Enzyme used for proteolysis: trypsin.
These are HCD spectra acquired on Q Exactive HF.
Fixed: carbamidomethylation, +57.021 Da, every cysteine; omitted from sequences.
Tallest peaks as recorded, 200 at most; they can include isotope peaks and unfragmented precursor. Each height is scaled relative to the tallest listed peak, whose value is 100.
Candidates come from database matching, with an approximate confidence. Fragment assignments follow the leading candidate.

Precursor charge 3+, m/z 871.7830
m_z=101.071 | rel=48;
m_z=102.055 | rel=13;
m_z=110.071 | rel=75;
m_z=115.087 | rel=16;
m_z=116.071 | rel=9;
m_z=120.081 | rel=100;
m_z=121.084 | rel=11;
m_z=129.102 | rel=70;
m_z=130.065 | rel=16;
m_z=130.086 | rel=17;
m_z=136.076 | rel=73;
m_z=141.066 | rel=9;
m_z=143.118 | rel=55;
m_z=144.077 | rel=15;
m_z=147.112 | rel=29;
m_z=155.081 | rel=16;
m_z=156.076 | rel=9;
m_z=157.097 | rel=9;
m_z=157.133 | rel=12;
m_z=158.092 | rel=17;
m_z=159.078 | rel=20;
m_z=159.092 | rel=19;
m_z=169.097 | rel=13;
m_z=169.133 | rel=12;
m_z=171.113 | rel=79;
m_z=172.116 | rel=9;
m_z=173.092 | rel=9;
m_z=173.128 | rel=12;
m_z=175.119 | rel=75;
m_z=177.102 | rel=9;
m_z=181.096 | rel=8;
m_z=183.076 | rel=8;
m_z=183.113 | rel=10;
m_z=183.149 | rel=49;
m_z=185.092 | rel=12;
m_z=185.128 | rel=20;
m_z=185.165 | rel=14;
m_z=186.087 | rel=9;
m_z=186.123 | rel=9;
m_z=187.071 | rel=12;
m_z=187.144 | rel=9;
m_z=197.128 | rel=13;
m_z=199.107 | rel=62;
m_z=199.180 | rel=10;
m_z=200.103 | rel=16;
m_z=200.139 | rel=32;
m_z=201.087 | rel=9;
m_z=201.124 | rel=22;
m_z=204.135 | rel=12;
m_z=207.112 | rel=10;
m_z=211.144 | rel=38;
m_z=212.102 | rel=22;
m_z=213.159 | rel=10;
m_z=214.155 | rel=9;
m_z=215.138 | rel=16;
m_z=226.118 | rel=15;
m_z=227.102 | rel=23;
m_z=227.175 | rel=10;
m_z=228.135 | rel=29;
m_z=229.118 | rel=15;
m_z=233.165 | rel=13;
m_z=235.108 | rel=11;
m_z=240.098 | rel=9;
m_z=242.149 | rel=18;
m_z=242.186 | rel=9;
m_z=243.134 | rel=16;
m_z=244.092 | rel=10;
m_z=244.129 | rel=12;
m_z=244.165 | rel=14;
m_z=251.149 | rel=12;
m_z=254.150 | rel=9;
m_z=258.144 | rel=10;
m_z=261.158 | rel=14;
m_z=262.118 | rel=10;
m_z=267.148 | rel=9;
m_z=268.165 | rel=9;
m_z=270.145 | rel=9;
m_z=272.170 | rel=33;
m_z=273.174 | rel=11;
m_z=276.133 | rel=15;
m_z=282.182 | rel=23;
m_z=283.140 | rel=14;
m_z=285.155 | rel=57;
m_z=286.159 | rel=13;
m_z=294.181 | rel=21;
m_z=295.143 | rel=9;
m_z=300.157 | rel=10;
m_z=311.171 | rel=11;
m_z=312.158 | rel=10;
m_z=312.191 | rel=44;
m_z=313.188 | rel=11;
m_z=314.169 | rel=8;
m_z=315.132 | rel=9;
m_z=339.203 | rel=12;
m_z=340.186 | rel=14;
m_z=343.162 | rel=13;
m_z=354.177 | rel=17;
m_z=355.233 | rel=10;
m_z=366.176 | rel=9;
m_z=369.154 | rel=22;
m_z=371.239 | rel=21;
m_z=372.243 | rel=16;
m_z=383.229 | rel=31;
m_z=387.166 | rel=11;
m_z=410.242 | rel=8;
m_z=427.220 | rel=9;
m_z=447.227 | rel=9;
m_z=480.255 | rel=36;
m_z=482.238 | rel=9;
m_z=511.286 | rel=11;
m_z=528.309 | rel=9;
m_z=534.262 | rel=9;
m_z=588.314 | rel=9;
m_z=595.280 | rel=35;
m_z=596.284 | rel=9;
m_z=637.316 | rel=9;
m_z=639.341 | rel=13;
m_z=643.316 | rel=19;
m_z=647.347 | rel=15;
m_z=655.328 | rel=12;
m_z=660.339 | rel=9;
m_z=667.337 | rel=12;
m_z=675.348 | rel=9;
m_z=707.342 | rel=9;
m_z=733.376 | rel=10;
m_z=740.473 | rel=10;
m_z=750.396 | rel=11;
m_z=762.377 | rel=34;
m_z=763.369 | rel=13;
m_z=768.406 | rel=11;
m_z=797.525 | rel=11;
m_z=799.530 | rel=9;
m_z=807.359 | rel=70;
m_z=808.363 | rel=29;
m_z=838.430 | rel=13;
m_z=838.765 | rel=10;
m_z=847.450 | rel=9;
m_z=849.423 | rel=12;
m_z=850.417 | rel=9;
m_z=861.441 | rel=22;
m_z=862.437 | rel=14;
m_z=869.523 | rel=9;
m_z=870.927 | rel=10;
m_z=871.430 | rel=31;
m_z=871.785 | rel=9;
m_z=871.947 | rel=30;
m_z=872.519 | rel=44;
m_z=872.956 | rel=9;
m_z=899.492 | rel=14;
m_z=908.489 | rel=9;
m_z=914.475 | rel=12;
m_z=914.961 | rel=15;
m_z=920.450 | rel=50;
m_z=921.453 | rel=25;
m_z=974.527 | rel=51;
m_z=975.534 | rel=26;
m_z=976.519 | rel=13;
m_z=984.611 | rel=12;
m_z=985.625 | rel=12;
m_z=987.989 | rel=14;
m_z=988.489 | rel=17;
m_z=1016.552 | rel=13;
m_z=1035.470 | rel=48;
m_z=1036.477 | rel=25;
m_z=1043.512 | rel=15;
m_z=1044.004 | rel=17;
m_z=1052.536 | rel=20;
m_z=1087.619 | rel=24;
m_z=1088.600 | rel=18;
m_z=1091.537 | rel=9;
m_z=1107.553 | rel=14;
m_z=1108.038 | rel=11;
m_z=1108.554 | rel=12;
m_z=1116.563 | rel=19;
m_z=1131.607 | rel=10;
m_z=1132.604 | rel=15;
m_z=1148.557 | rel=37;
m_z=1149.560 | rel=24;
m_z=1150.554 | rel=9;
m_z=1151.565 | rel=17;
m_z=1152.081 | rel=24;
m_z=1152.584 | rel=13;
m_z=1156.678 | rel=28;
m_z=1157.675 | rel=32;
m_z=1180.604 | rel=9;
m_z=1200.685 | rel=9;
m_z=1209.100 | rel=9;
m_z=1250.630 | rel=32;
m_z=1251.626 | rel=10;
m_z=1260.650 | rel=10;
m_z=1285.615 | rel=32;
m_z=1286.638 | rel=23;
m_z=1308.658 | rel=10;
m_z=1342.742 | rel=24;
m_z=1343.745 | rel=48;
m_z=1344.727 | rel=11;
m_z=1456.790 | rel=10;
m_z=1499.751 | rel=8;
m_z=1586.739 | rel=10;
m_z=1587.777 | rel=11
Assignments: 101.071 imm(Q); 110.071 imm(H); 120.081 imm(F); 121.084 imm(F) 13C; 136.076 imm(Y); 158.092 y1-NH3+; 171.113 a2+; 172.116 a2+ 13C; 175.119 y1+; 181.096 b2-H2O+; 199.107 b2+; 282.182 internal-PLA; 294.181 b3-H2O+; 312.191 b3+; 313.188 internal-LAQ; 355.233 a4+; 366.176 internal-HLD; 383.229 b4+; 410.242 internal-PLAQ; 480.255 y4+; 511.286 b5+; 595.280 y5+; 596.284 y5+ 13C; 639.341 b6+; 643.316 y11++; 768.406 b7-H2O+; 807.359 y7+; 808.363 y7+ 13C; 838.430 b15-H2O++; 847.450 b15++; 871.785 parent+++; 899.492 b8+; 914.475 y16++; 920.450 y8+; 921.453 y8+ 13C; 987.989 y17++; 988.489 y17++ 13C; 1035.470 y9+; 1036.477 y9+ 13C; 1043.512 y18-NH3++; 1107.553 y19-NH3++; 1148.557 y10+; 1149.560 y10+ 13C; 1150.554 y10+ 13C2; 1151.565 y20++; 1285.615 y11+; 1499.751 y13+
Proposed peptide: TPLAQQFIQSTLHLDIPDDYAAR, almost certain, 99%
Elemental formula: C117H181N31O37; Theoretical neutral mass: 2612.3235 Da; Explained intensity: 36%; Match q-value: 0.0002